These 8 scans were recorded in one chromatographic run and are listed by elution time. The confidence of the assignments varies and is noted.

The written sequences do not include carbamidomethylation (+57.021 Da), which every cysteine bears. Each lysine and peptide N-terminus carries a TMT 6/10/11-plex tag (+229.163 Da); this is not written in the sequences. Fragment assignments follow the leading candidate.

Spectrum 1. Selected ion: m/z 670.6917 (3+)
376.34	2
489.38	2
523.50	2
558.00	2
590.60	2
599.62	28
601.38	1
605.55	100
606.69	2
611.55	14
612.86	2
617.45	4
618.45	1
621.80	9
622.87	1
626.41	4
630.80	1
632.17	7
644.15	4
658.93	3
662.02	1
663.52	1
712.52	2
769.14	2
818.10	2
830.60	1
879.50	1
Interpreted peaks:
376.34  y1
523.50  b6(2+)
558.00  b7-98(2+)
599.62  y3-18
617.45  y3
618.45  y3 M+1
Assignment: ATQASKS[+79.9663]T[+79.9663]QLK (0.75) / ATQAS[+79.9663]KST[+79.9663]QLK (0.10) / anything else (0.15)
Localization is not certain.

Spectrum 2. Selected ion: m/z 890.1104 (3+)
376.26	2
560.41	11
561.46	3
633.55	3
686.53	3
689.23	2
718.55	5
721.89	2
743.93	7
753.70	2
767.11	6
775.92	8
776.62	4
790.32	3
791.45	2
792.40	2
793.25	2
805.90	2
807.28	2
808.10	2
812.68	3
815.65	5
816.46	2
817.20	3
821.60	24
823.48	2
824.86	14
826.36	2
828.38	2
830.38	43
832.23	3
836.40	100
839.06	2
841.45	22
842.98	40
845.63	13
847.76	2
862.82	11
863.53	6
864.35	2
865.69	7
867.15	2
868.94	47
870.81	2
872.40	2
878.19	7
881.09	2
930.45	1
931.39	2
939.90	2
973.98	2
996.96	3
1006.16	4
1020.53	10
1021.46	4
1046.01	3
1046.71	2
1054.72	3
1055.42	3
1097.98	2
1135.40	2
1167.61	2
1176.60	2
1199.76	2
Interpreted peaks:
560.41  y3
561.46  y3 M+1
633.55  b7(2+)
718.55  b9-98(2+)
775.92  b10-98(2+)
807.28  b5
824.86  b10(2+)
832.23  y11-98(2+)
1006.16  b14-98(2+)
1020.53  y7
1021.46  y7 M+1
1054.72  b15-98(2+)
Assignment: M[+15.9949]TSLETKTS[+79.9663]DTETEPSK (0.70) / M[+15.9949]TSLETKT[+79.9663]SDTETEPSK (0.25)
Localization is not certain.

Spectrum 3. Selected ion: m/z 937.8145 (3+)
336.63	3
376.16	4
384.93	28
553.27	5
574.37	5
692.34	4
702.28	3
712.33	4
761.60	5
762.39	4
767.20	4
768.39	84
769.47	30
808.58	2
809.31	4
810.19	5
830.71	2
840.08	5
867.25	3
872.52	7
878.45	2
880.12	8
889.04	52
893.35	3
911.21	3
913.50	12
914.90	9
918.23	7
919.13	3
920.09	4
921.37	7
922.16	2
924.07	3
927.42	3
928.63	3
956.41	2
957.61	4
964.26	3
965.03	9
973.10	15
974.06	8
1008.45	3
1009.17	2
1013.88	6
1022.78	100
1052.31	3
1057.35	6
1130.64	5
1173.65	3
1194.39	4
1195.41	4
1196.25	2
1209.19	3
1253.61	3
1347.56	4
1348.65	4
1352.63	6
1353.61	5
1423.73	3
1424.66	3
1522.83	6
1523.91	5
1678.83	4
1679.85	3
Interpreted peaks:
376.16  y1
384.93  y5(2+)
574.37  y3
702.28  b4
712.33  b11(2+)
768.39  y5
769.47  y5 M+1
840.08  b14-98(2+)
880.12  b14-18(2+)
889.04  b14(2+)
924.07  b16-98(2+)
973.10  b16(2+)
1022.78  b17(2+)
1057.35  b7
1253.61  b9
1352.63  b10
1353.61  b10 M+1
1423.73  b11
1424.66  b11 M+1
1522.83  b12
1523.91  b12 M+1
1678.83  b14-98
1679.85  b14-98 M+1
Assignment: MPDEPEEPVVAVSS[+79.9663]PAVPPPTK (0.70) / MPDEPEEPVVAVS[+79.9663]SPAVPPPTK (0.25)
Localization is not certain.

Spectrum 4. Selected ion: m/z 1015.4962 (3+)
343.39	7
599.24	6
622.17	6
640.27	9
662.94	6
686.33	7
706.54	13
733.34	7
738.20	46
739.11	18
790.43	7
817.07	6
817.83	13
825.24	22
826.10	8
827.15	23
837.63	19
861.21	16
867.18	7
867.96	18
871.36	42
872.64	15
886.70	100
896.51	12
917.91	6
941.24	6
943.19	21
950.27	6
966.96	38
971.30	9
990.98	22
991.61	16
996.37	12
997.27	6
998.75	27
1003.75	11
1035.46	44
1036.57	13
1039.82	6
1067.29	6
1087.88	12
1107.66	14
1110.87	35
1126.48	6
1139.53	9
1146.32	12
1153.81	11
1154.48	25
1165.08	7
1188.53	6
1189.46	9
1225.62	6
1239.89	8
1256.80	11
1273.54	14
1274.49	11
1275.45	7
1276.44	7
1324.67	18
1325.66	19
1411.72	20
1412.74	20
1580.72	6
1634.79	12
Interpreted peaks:
343.39  b1
640.27  y6-98
662.94  b12(2+)
706.54  b13(2+)
733.34  y13(2+)
738.20  y6
739.11  y6 M+1
790.43  b15(2+)
817.83  y15(2+)
825.24  y7
826.10  y7 M+1
861.21  y16(2+) or y17-98(2+)
871.36  b7
996.37  b19-18(2+)
1003.75  y19(2+)
1035.46  y9
1036.57  y9 M+1
1087.88  y21(2+)
1110.87  b21(2+)
1154.48  b22(2+)
1225.62  b11
1324.67  b12
1411.72  b13
1412.74  b13 M+1
Assignment: LPSSSGLPAADVSPATAEEPLSPST[+79.9663]PTR (0.50) / LPSSSGLPAADVSPATAEEPLSPS[+79.9663]TPTR (0.20) / LPSSSGLPAADVSPATAEEPLSPSTPT[+79.9663]R (0.15)
Localization is not certain.

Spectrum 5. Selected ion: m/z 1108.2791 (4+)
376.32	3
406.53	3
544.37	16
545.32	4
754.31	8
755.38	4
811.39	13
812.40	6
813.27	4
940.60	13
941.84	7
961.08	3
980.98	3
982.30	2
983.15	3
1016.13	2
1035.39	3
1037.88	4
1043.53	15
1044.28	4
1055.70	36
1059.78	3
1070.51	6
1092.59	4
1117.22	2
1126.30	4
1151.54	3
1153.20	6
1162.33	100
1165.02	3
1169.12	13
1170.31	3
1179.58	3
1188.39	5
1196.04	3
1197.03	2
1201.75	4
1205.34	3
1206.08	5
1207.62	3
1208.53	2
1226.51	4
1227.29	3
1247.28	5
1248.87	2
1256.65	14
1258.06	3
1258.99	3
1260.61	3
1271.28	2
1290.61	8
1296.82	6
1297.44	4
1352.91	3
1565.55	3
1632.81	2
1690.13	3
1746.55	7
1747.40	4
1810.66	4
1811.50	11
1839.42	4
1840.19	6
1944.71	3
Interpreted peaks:
376.32  y1
544.37  y3
545.32  y3 M+1
811.39  y6
812.40  y6 M+1
940.60  y7
961.08  y17(2+)
1205.34  b19(2+)
Assignment: YDVDLSLTTQDTEHDM[+15.9949]VISTS[+79.9663]PSGGSEADIEGPLPAK (0.40) / YDVDLSLTTQDTEHDM[+15.9949]VISTSPSGGS[+79.9663]EADIEGPLPAK (0.15) / YDVDLSLTTQDTEHDM[+15.9949]VISTSPS[+79.9663]GGSEADIEGPLPAK (0.10) / YDVDLSLTTQDTEHDM[+15.9949]VIS[+79.9663]TSPSGGSEADIEGPLPAK (0.05) / anything else (0.30)
Localization is not certain.

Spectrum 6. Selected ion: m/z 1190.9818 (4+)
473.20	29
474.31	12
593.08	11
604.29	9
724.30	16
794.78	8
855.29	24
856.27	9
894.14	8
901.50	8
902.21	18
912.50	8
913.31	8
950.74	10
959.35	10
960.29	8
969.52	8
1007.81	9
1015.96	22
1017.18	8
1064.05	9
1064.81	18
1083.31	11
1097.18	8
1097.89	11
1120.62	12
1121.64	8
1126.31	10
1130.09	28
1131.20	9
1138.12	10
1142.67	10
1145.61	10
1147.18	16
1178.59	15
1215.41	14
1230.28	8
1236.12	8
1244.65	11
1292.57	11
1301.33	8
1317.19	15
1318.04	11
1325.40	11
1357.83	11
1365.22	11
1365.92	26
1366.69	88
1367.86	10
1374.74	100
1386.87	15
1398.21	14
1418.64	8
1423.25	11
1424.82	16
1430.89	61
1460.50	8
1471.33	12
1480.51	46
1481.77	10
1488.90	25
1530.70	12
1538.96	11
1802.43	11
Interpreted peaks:
473.20  y4
474.31  y4 M+1
593.08  b3
604.29  y5
724.30  b4
855.29  b5
856.27  b5 M+1
969.52  b6
1083.31  b7
1097.18  y18-98(2+)
1178.59  b19(2+)
1230.28  b8
1236.12  b20(2+)
1317.19  y22-98(2+) or y21(2+)
1357.83  b23(2+)
1365.92  y22(2+)
1430.89  y24-98(2+)
1480.51  y24(2+)
Assignment: FSEMMNNM[+15.9949]GGDEDVDLPEVDGADDDSQDS[+79.9663]DDEKMPDLE (0.55) / FSEMMNNM[+15.9949]GGDEDVDLPEVDGADDDS[+79.9663]QDSDDEKMPDLE (0.35)
Localization is not certain.

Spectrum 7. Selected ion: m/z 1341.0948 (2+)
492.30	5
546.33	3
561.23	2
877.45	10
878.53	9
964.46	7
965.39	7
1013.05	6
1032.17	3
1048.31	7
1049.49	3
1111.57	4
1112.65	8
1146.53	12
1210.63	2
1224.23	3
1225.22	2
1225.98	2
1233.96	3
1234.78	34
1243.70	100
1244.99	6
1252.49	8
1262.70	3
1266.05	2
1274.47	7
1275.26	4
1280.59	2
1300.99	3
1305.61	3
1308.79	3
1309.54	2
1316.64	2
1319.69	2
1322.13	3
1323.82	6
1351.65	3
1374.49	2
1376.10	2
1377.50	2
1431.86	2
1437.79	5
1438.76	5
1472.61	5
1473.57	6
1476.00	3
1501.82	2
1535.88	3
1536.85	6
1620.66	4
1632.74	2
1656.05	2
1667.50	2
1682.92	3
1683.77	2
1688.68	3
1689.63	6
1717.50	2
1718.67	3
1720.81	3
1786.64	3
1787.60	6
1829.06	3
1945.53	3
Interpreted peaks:
492.30  b2
546.33  y3
561.23  b3-98
877.45  y6
964.46  y7
1048.31  b7-98
1049.49  b7-98 M+1
1111.57  y8
1146.53  b7
1210.63  y9
1377.50  y10
1437.79  y12-98
1438.76  y12-98 M+1
1472.61  b11-98
1473.57  b11-98 M+1
1535.88  y12
1632.74  y13-18
1689.63  a12
1717.50  b12
1786.64  b13-18
1787.60  b13-17
Assignment: FDS[+79.9663]NEEDSAS[+79.9663]VFSPSFGLK (0.80) / FDS[+79.9663]NEEDS[+79.9663]ASVFSPSFGLK (0.20)
Localization is not certain.

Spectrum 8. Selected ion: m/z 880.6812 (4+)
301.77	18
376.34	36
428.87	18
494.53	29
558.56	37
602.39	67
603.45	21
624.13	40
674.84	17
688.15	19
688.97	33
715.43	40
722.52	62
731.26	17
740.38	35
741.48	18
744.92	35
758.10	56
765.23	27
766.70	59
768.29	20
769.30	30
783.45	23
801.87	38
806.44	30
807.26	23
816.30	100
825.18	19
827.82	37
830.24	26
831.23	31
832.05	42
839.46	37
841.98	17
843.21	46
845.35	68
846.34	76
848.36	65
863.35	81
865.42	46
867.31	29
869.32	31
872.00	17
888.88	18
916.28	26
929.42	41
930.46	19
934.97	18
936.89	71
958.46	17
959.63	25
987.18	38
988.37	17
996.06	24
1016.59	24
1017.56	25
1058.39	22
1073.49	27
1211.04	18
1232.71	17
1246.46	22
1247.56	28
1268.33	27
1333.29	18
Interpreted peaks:
301.77  y3(2+)
376.34  y1
428.87  y5(2+)
494.53  y6(2+)
602.39  y3
603.45  y3 M+1
731.26  b5
765.23  y11(2+)
769.30  y4
830.24  b6
845.35  b14(2+)
888.88  b15(2+)
916.28  y14(2+)
929.42  b7
930.46  b7 M+1
959.63  y15(2+)
987.18  y6 or b17-18(2+)
996.06  b17(2+)
1016.59  y16(2+)
1058.39  b8
1073.49  y17(2+)
1211.04  b21(2+)
1246.46  b10
Assignment: EGISDVVEGMELNSSITSQDVLMSS[+79.9663]PEK (0.80) / EGISDVVEGMELNSSITSQDVLMS[+79.9663]SPEK (0.05)
Localization is not certain.

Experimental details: Sample source (organism): Homo sapiens. Recorded for this sample: strain: HEK293T; material: cells; extract: phosphopeptide enrichment (Fe-NTA); fraction: 5. Digest: trypsin. The mass spectrometer used was Orbitrap Fusion Lumos, with CID as the fragmentation method. Fragment masses are of low resolution, good to about 0.5 m/z.